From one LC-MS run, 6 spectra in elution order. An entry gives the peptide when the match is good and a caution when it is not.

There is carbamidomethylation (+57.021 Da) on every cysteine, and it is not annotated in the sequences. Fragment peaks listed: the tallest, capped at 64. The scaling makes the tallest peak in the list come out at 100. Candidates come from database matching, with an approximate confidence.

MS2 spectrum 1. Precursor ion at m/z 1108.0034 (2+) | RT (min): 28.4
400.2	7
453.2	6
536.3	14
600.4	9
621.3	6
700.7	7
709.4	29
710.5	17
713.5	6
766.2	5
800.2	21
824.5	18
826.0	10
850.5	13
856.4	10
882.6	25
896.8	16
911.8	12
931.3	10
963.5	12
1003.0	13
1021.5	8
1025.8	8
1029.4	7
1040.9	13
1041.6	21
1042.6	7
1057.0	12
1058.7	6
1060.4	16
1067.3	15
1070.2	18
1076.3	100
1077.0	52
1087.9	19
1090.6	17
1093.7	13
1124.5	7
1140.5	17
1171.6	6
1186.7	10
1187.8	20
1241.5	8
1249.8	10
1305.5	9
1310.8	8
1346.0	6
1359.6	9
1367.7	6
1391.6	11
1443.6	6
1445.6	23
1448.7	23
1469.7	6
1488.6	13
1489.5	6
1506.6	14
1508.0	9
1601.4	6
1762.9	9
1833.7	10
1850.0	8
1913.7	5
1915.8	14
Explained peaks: 709.4 [y6]; 824.5 [y7 +N(+0.98)]; 1187.8 [y10 +M(+15.99)ES]; 1359.6 [y12 +GD]; 1762.9 [y15 +FQQ]; 963.5 [y16++ +Y]; 453.2 [b4]; 600.4 [b5 +F]; 856.4 [b7 +QQ]; 1391.6 [b12]; 1506.6 [b13 +N(+0.98)]; 1469.7 [y13-H2O]; 1488.6 [b13-H2O]
Suggested sequence: FAAYFQQGDM(+15.99)ESN(+0.98)GKYITK
P(correct): 0.98
Mods: oxidation on M10 and deamidation on N13
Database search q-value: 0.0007
Protein's organism: Rattus norvegicus

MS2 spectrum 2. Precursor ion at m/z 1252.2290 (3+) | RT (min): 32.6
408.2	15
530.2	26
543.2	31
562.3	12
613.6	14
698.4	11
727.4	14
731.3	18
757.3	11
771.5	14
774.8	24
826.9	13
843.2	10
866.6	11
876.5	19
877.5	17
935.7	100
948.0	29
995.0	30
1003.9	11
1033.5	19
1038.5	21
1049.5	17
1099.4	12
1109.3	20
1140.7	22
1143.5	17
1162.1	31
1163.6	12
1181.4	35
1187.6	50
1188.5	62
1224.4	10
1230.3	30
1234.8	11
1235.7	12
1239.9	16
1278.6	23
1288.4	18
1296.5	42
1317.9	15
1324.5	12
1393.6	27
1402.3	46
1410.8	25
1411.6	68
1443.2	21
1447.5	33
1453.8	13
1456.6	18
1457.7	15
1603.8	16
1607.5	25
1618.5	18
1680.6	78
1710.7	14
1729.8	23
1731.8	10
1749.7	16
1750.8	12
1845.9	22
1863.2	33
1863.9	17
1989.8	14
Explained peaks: 935.7 [y8]; 1163.6 [y10 +LD]; 1278.6 [y11 +D]; 1393.6 [y12 +D]; 1863.9 [y17]; 1038.5 [y19++ +PD]; 1324.5 [y24++]; 1187.6 [y32+++]; 543.2 [b5]; 727.4 [b7 +PS]; 1003.9 [b18++]; 1181.4 [b22++]; 1296.5 [b24++ +DD]; 1410.8 [b26++ +LD]; 1731.8 [y16-NH3]; 995.0 [b18-H2O++]; 1033.5 [y9-NH3 or y28-H2O+++]
Suggested sequence: HGGYQPSDEHKTDLNPDN(+0.98)LQGGDDLDPNYVLSSR
P(correct): 0.55
Runners-up: HGGYQ(+0.98)PSDEHKTDLNPDNLQGGDDLDPNYVLSSR - 0.15; HGGYQPSDEHKTDLNPDNLQ(+0.98)GGDDLDPNYVLSSR - 0.10; anything else - 0.20
Positional isomers that this scan does not fully resolve.

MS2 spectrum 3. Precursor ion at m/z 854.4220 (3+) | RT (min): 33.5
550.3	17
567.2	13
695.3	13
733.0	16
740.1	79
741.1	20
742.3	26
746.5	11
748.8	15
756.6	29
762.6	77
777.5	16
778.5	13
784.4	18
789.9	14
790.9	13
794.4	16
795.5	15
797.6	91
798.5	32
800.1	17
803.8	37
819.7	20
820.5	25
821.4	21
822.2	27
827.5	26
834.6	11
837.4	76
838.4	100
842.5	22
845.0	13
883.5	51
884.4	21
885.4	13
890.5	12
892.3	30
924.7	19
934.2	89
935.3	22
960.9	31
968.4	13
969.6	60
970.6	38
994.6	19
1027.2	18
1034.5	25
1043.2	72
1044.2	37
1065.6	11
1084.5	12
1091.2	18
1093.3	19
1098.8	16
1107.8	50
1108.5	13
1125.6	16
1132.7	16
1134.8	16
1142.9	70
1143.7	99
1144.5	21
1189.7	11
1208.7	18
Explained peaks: 794.4 [y7]; 994.6 [y9 +AE]; 1065.6 [y10 +A]; 740.1 [y13++ +RKE]; 797.6 [y14++ +D]; 883.5 [y16++ +GN(+0.98)]; 934.2 [y17++ +T]; 969.6 [y18++ +A]; 1043.2 [y19++ +F]; 1107.8 [y20++ +E]; 1142.9 [y21++ +A]; 762.6 [y21+++]; 695.3 [b6]; 968.4 [b9 +TGN(+0.98)]; 748.8 [b13++]; 784.4 [b14++ +A]; 1091.2 [b20++]; 777.5 [y7-NH3]
Suggested sequence: YLAEFATGN(+0.98)DRKEAAENSLVAYK
P(correct): 0.85
Runners-up: anything else - 0.15
Mods: deamidation on N9
Protein's organism: Rattus norvegicus

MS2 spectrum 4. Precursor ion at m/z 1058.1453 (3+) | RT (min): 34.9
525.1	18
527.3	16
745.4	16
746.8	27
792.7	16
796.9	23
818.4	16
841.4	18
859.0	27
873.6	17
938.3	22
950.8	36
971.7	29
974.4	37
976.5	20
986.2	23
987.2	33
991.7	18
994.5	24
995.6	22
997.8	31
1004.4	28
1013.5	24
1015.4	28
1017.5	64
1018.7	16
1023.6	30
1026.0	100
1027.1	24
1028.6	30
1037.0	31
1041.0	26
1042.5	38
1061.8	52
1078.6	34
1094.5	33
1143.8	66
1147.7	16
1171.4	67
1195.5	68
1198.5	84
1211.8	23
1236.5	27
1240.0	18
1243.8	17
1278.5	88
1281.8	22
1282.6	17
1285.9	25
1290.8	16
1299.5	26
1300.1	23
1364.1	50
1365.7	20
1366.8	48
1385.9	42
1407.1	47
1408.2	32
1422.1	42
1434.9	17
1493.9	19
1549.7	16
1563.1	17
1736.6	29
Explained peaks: 950.8 [y8]; 1143.8 [y23++]; 1364.1 [y28++]; 974.4 [b30+++]; 1290.8 [y12-NH3 or b27-H2O++]
Suggested sequence: AEMN(+0.98)GLAAQGKYEGSGDGGAAAQSLYVANHAY
P(correct): 0.65
Runners-up: anything else - 0.35

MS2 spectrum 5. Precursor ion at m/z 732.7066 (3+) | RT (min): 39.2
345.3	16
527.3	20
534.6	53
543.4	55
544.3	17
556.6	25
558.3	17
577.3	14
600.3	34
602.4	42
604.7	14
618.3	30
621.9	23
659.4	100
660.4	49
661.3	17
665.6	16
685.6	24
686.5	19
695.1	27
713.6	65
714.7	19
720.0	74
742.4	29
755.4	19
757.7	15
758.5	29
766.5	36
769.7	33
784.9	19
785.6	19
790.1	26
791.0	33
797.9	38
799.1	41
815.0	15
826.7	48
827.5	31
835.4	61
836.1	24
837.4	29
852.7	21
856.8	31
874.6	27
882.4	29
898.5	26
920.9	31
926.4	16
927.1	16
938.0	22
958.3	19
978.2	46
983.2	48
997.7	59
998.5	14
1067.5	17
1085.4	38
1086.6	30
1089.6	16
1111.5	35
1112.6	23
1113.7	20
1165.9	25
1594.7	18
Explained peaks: 345.3 [y3 +LGR]; 602.4 [y6 +GEA]; 659.4 [y7 +G]; 758.5 [y8 +V]; 1085.4 [y11 +PDD]; 543.4 [y11++]; 600.3 [y12++ +N]; 835.4 [y16++]; 920.9 [y18++ +GL]; 978.2 [y19++ +N(+0.98)]; 527.3 [b6]; 898.5 [b9 +WGK]; 997.7 [b10 +V]; 1111.5 [b11 +N]; 556.6 [b11++]; 720.0 [b14++ +PDD]; 769.7 [b15++ +V]; 1594.7 [b16 +G]; 797.9 [b16++]; 826.7 [b17++ +G]; 926.4 [b19++ +EA]; 983.2 [b20++ +L]; 713.6 [b7 or y14++]; 742.4 [y15++ or a8]; 660.4 [y7 M+1]; 998.5 [b10 M+1]; 1112.6 [b11 M+1]
Suggested sequence: AAVN(+0.98)GLWGKVNPDDVGGEALGR
P(correct): 0.90
Mods: deamidation on N4
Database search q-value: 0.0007

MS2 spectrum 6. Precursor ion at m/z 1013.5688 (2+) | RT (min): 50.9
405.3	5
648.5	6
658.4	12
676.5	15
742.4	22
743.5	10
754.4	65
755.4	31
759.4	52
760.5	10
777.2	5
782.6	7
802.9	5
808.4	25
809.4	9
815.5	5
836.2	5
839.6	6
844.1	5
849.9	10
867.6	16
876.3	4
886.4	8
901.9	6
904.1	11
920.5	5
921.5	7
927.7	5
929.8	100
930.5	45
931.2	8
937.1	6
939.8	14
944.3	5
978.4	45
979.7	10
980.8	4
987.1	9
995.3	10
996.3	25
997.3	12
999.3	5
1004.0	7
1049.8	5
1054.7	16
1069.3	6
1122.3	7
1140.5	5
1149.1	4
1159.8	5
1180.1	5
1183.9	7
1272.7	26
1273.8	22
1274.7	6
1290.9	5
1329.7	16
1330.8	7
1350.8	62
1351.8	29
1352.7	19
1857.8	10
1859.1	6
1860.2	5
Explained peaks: 754.4 [y8]; 867.6 [y9 +L]; 1140.5 [y11 +CI]; 1350.8 [y13 +PL]; 1857.8 [y18]; 929.8 [y18++]; 978.4 [y19++ +P]; 676.5 [b7]; 886.4 [b9 +PL]; 1159.8 [b11 +CI]; 1272.7 [b12 +L]; 920.5 [y18-H2O++]; 658.4 [b7-H2O]; 648.5 [a7]; 755.4 [y8 M+1]; 1273.8 [b12 M+1]
Suggested sequence: APPPLSLPLCILPPGSGSPR
P(correct): 0.85
Runners-up: anything else - 0.15
Mods: only the fixed ones
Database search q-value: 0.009

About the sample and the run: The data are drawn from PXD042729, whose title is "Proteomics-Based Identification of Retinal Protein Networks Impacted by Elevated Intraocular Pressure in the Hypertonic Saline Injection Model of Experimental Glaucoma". organism=Rattus norvegicus. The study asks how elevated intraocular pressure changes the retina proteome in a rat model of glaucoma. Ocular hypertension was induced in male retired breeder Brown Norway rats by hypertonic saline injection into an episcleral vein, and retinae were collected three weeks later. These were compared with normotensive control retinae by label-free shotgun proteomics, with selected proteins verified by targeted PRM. Sample conditions: strain: Brown Norway; material: retina; health: ocular hypertension; treatment: hypertonic saline episcleral vein injection; time: 3 weeks after ocular hypertension. Protease used: trypsin. Analysis was carried out on LTQ Orbitrap Velos. Fragments were measured at unit resolution, so match them within 0.5 m/z.